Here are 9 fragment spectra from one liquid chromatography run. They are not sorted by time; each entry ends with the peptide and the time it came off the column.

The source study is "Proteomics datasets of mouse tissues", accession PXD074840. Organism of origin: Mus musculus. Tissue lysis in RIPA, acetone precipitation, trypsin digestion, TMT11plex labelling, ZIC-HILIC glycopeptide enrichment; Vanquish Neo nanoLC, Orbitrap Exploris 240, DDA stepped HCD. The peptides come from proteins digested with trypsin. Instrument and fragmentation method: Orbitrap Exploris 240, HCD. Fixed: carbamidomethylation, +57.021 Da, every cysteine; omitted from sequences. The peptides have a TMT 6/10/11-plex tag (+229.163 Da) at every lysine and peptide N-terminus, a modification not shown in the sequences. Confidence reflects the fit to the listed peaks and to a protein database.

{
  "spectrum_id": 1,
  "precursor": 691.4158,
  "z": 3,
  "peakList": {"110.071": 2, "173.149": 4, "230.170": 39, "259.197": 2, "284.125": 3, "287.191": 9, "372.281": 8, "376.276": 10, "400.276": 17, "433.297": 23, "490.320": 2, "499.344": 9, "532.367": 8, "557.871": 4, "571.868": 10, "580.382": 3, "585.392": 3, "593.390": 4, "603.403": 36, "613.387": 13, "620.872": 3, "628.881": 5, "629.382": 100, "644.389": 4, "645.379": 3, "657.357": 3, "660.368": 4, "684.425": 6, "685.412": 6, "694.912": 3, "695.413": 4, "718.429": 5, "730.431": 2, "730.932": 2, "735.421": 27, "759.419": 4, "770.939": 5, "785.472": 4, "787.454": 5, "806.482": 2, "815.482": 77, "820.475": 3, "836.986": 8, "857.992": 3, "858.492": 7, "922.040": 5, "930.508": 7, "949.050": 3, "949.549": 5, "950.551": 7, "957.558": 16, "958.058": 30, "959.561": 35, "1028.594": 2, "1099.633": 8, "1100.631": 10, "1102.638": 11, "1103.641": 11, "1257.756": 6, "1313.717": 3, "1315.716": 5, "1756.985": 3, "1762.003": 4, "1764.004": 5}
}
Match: GIVNATKDPDAVGK - firm
Fragment matches: b8^2 (629.38), y6 (815.48), tag ion (230.17), y4 (603.40), b10^2 (735.42), y2 (433.30), b2 (400.28), b4 (613.39), b7^2 (571.87), y1 (376.28), b3 (499.34), b1 (287.19), a2 (372.28), y3 (532.37), y12^2 (836.99), y7 (930.51), prec-H2O^3 (685.41), b8 (1257.76), b5 (684.43), b11^2 (770.94), y5 (718.43), y11^2 (787.45), b6 (785.47), y8^2 (644.39), y9^2 isotope (695.41), y4-H2O (585.39), y9^2 (694.91), b12^2 (820.48), int. PDA (284.13), int. ATKD (645.38), b8-NH3^2 (620.87), y10^2 isotope (730.93), y10^2 (730.43), a1 (259.20)
Recorded at 38.7 min

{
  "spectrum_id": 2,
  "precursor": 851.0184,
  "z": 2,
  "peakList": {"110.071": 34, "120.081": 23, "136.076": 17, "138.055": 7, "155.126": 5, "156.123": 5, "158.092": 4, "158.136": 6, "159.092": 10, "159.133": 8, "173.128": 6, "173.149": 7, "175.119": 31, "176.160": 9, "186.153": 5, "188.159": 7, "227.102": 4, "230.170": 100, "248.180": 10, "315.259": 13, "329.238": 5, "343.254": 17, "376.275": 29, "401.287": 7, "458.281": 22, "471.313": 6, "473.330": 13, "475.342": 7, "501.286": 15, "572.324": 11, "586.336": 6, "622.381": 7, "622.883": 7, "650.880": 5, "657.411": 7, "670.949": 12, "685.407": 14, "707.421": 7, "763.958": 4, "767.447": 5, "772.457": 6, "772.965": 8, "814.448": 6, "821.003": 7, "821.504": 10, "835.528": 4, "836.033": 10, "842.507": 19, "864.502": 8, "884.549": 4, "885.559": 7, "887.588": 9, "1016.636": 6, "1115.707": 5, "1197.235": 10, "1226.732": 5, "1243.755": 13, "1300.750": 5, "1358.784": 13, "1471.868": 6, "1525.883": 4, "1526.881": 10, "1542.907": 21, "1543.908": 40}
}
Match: LDQVEKELLR - firm
Fragment matches: tag ion (230.17), y1 (175.12), b2 (458.28), prec-NH3^2 (842.51), b1 (343.25), b4 (685.41), y8 (1243.76), a1 (315.26), y9 (1358.78), y5 (887.59), b8^2 (707.42), a4 (657.41), y8^2 isotope (622.88), y3 (401.29), y8^2 (622.38), y6 (1016.64), b3 (586.34), b5 (814.45), b7^2 (650.88), y7 (1115.71), y8-NH3 (1226.73), b7 (1300.75), b9^2 (763.96), y1-NH3 (158.09)
Recorded at 57.7 min

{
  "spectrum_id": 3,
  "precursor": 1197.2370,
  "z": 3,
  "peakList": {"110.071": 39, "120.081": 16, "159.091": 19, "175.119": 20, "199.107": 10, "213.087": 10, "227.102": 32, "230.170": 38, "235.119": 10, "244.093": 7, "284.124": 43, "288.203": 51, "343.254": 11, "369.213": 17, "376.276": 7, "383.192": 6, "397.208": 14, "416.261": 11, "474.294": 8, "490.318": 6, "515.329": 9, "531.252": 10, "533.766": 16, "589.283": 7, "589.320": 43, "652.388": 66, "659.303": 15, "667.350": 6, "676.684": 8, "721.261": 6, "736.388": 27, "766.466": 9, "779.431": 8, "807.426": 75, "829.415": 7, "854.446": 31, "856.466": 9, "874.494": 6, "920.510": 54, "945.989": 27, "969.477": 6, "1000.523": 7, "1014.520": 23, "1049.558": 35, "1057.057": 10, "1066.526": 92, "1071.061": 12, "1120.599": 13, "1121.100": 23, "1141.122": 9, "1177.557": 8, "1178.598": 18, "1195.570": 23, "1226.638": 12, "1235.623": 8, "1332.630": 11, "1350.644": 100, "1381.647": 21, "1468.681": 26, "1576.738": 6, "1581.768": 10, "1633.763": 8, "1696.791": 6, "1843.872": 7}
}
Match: LMDFAIEEGDPEGIFDLSWEPDSDHVQLR - firm
Fragment matches: b10 (1350.64), y9 (1066.53), b5 (807.43), y5 (652.39), b6 (920.51), y2 (288.20), b3 (589.32), int. PEG (284.12), immonium H (110.07), tag ion (230.17), b7 (1049.56), int. PE (227.10), y7 (854.45), b4 (736.39), y12 (1468.68), y10 (1195.57), y11 (1381.65), y1 (175.12), immonium W (159.09), b8 (1178.60), y9^2 (533.77), immonium F (120.08), int. PEGIFD (659.30), int. PEGI (397.21), b10-H2O (1332.63), y3 (416.26), b1 (343.25), y13 (1581.77), int. PE-CO (199.11), int. DP (213.09), y4 (515.33), b9 (1235.62), b2 (474.29), y10-H2O (1177.56), a5 (779.43), b13 (1633.76), y10-H2O^2 (589.28), y15 (1843.87), y14 (1696.79), b12 (1576.74), y8 (969.48)
Recorded at 84.3 min

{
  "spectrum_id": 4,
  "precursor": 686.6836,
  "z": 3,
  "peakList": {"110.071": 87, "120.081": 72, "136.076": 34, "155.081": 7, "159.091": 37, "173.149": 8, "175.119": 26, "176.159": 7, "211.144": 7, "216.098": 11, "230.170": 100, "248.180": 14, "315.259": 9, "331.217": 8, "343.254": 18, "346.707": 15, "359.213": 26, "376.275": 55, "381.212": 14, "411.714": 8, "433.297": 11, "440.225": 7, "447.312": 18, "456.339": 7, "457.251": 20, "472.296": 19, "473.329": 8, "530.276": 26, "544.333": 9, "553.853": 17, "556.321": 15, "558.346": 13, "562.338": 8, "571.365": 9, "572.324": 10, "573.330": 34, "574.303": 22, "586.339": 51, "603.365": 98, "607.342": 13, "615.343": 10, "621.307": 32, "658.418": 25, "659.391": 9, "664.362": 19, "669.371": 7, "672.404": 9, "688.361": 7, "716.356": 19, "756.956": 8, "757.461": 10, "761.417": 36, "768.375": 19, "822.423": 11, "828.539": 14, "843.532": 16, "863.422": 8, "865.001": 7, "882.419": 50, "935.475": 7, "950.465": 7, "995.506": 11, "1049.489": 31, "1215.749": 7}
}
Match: FEDFNLQSSPGCAK - firm
Fragment matches: tag ion (230.17), immonium F (120.08), y1 (376.28), b5 (882.42), y5 (761.42), b3 (621.31), y4 (664.36), b4 (768.38), y2 (447.31), y5^2 (381.21), y3 (607.34), b6 (995.51), y7 (935.48)
Recorded at 53.3 min

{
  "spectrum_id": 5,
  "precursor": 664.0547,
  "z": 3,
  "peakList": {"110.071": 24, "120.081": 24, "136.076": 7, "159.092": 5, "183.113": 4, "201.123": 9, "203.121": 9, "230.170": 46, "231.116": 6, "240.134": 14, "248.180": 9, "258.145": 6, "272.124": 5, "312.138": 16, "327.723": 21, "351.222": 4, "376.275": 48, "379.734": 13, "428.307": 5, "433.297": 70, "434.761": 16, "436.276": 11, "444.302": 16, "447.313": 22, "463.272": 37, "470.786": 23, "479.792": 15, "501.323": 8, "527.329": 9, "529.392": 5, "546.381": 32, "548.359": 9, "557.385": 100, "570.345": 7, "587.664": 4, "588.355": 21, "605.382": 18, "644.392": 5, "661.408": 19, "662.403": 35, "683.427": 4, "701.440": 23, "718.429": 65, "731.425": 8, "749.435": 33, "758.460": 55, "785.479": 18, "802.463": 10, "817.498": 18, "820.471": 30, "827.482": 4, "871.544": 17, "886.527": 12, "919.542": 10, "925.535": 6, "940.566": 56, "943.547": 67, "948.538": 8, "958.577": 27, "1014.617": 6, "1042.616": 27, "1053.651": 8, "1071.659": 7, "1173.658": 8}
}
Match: TLLPMTGVMVGDIGK - firm
Fragment matches: b3 (557.39), y2 (433.30), b7 (943.55), y5 (718.43), y1 (376.28), tag ion (230.17), y3 (546.38), b8 (1042.62), y4 (661.41), b5 (785.48), y6 (817.50), b2 (444.30), int. TGV-H2O (240.13), b6 (886.53), int. VM-CO (203.12), y7 (948.54), b9 (1173.66), int. VM (231.12), a8 (1014.62), int. TGV (258.15), b7-H2O (925.54), int. VGD (272.12), a3 (529.39)
Apparently also in the isolation window: SLASLGLSLVASGGTAK, charge 3, m/z 664.07; its peaks: y2 (447.31), b3 (501.32), y3 (548.36), b4 (588.36), y4 (605.38), y5 (662.40), b5 (701.44), y6 (749.44), b6 (758.46), y7 (820.47), b7 (871.54), y8 (919.54), b8 (958.58), b9 (1071.66)
Recorded at 71.3 min

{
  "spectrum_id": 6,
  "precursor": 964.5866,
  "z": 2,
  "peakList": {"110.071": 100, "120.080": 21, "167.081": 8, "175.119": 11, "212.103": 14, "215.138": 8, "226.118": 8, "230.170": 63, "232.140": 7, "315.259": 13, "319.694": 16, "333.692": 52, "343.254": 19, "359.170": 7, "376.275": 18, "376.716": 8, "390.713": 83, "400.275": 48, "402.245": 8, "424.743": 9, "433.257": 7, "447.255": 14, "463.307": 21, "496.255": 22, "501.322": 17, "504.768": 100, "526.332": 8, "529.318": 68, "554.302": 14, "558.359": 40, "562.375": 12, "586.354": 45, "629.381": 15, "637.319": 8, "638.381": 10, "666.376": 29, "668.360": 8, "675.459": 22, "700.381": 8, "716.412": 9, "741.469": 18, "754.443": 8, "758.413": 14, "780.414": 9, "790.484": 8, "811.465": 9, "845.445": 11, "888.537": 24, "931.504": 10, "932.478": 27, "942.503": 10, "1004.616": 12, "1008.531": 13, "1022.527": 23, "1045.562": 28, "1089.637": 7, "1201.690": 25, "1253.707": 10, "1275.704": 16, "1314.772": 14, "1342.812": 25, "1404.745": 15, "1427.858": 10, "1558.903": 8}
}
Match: LGWPAGITLDLVSK - firm
Fragment matches: tag ion (230.17), b2 (400.28), b3 (586.35), a3 (558.36), y11 (1342.81), y4 (675.46), y2 (463.31), b1 (343.25), y1 (376.28), a1 (315.26), y7 (1004.62), y3 (562.38), b10 (1253.71), b6 (811.47), b5 (754.44), int. PAG (226.12), y5 (790.48)
Recorded at 78.9 min

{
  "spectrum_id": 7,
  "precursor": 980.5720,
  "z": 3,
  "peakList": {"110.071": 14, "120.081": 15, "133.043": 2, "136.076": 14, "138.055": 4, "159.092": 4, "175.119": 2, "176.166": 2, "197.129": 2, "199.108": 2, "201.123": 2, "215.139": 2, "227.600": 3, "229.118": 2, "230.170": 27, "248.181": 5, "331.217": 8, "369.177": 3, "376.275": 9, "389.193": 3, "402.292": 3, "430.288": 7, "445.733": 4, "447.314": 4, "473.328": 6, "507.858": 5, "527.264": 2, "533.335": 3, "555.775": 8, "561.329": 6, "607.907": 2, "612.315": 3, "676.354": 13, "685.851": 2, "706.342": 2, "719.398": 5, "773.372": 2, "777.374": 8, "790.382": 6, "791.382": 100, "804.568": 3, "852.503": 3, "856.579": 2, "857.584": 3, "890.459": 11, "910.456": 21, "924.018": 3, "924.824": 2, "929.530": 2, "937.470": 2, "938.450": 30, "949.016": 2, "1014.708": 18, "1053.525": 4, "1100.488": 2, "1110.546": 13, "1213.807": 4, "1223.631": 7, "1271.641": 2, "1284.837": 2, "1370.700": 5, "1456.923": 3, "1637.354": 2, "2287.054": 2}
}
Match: MGGSSGALYGLFLTAAAQPLKAK - firm
Fragment matches: tag ion (230.17), y5 (1014.71), immonium F (120.08), immonium Y (136.08), b10 (1110.55), b8 (890.46), y1 (376.28), b7 (777.37), y2-NH3 (430.29), b11 (1223.63), y5^2 (507.86), b12 (1370.70), y7 (1213.81), b9 (1053.53), y2 (447.31), y10 (1456.92), y3 (804.57), b6 (706.34), y8 (1284.84)
Recorded at 77.7 min

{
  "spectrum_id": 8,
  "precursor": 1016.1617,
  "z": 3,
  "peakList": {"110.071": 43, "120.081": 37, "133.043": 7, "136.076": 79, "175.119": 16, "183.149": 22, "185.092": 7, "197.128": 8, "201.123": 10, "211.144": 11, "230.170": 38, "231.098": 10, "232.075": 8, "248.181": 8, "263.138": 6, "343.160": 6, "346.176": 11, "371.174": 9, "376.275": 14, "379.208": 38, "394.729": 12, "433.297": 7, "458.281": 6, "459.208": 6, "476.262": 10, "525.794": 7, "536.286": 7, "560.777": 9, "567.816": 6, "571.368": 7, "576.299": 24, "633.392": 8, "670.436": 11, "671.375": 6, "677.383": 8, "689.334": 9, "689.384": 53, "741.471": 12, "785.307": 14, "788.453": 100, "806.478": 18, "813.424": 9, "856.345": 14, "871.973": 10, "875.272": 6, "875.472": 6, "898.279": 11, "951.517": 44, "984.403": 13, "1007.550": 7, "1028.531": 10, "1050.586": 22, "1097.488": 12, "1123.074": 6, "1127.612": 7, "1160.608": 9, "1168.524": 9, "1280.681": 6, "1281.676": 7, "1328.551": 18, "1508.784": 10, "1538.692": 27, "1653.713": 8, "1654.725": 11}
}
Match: AMGSIVYVTEIDPICALQACMDGFR - firm
Fragment matches: b6 (788.45), immonium Y (136.08), b5 (689.38), b7 (951.52), y3 (379.21), tag ion (230.17), immonium F (120.08), y13 (1538.69), b4 (576.30), int. PI-CO (183.15), b8 (1050.59), y11 (1328.55), y1 (175.12), y6 (785.31), y7 (856.35), y8 (984.40), y9 (1097.49), int. PI (211.14), y14 isotope (1654.73), b12 (1508.78), int. SI (201.12), int. TE (231.10), y10 (1168.52), int. PIC (371.17), int. CA (232.08), y14 (1653.71), immonium C(cam) (133.04), b10 isotope (1281.68), int. VY (263.14), int. TEID (459.21), b10 (1280.68), b5-H2O (671.38)
Recorded at 89.8 min

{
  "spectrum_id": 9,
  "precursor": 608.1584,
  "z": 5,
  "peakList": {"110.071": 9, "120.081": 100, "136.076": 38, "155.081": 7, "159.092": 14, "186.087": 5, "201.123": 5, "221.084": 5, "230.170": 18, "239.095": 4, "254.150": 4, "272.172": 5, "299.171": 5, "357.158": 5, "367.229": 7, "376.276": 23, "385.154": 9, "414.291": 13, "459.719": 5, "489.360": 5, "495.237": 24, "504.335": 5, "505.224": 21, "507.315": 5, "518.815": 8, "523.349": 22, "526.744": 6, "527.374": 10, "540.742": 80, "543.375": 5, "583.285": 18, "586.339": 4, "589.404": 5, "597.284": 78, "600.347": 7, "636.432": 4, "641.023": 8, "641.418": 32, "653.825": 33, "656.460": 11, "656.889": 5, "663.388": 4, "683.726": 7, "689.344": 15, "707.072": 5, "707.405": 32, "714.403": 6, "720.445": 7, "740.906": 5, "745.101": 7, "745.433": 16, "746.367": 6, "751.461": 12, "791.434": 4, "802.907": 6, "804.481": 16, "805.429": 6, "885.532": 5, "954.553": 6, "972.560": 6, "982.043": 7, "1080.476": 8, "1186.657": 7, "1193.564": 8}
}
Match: AILNYIATKYDLYGKDMK - firm
Fragment matches: immonium Y (136.08), y12^3 (707.41), b4 (641.42), y1 (376.28), tag ion (230.17), y13^3 isotope (745.43), b5 (804.48), b2 (414.29), b3 (527.37), y5^2 (518.82), y13^3 (745.10), y11^3 (683.73), y6^2 (600.35), y8^2 (714.40), y2 (507.32), y7^2 (656.89)
Recorded at 74.7 min